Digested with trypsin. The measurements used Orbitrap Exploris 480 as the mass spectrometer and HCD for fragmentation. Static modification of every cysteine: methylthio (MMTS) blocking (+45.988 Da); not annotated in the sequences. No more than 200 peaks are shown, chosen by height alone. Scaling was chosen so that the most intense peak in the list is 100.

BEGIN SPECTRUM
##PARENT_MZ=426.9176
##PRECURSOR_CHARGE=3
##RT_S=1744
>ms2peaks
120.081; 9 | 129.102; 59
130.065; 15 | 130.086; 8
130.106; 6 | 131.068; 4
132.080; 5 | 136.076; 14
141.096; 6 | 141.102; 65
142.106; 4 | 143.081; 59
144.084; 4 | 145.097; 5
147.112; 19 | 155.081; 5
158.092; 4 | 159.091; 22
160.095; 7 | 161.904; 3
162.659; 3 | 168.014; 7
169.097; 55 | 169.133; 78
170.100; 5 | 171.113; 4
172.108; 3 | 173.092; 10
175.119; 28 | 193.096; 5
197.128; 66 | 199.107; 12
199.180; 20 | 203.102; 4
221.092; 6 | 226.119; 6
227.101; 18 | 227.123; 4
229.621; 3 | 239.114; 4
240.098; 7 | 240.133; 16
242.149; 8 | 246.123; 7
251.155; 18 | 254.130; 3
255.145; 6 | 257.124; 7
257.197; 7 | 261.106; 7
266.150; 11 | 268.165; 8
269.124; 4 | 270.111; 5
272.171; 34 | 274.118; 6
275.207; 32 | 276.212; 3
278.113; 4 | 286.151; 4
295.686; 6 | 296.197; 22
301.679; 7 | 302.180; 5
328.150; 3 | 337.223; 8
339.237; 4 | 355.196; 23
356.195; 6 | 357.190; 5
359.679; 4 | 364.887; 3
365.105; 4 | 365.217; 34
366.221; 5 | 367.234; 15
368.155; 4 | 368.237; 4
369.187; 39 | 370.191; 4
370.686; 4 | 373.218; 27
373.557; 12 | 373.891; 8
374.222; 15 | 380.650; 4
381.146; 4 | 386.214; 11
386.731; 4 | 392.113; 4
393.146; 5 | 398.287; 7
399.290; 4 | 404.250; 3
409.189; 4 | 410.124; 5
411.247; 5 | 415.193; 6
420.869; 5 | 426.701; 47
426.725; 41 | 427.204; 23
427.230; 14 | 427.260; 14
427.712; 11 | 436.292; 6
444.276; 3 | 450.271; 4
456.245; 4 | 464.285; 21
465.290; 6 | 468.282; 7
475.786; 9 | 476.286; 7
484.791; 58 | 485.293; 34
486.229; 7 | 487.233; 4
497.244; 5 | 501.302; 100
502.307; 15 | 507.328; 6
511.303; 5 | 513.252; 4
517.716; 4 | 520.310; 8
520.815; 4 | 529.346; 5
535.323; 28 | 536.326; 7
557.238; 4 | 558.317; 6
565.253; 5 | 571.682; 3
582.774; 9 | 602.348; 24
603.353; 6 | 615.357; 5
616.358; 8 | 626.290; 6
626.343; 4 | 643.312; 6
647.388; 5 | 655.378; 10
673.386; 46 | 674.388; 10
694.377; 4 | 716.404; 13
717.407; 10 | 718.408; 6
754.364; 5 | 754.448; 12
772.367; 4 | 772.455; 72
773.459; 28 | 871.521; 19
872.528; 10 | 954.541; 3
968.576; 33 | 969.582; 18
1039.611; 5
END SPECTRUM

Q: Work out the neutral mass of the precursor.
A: The value is 1277.731 Da, the product of (m/z − 1.00728) and 3.

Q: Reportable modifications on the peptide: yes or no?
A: None to report.

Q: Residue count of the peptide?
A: Length: 13 residues.

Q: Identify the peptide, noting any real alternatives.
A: AAPAPVVATPEKK
Certainty: 99%
Other possibilities: none found

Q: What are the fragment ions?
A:
* 147.112 = y1+
* 275.207 = y2+
* 404.250 = y3+
* 501.302 = y4+
* 251.155 = y4++
* 602.348 = y5+
* 301.679 = y5++
* 673.386 = y6+
* 772.455 = y7+
* 386.731 = y7++
* 871.521 = y8+
* 968.576 = y9+
* 484.791 = y9++
* 1039.611 = y10+
* 520.310 = y10++
* 143.081 = b2+
* 240.133 = b3+
* 129.102 = y1-H2O+
* 130.086 = y1-NH3+
* 257.197 = y2-H2O+
* 242.149 = y4-H2O++
* 655.378 = y6-H2O+
* 754.448 = y7-H2O+
* 475.786 = y9-H2O++
* 511.303 = y10-H2O++
* 266.150 = internal PAP
* 268.165 = internal APV
* 296.197 = internal PVV
* 328.150 = internal TPE
* 355.196 = internal PEK
* 365.217 = internal PAPV
* 367.234 = internal APVV
* 456.245 = internal TPEK
* 464.285 = internal PAPVV
* 468.282 = internal PVVAT
* 535.323 = internal PAPVVA
* 130.106 = y1-H2O+ iso1
* 144.084 = b2+ iso1
* 276.212 = y2+ iso1
* 302.180 = y5++ iso1
* 366.221 = internal PAPV iso1
* 368.237 = internal APVV iso1
* 465.290 = internal PAPVV iso1
* 476.286 = y9-H2O++ iso1
* 485.293 = y9++ iso1
* 502.307 = y4+ iso1
* 520.815 = y10++ iso1
* 536.326 = internal PAPVVA iso1
* 603.353 = y5+ iso1
* 674.388 = y6+ iso1
* 773.459 = y7+ iso1
* 872.528 = y8+ iso1
* 969.582 = y9+ iso1
Probably co-isolated: AEREPESWTNKPTR (4+), giving y1+ 175.119, y3+ 373.218, b4+ 486.229, y5+ 615.357, y6+ 716.404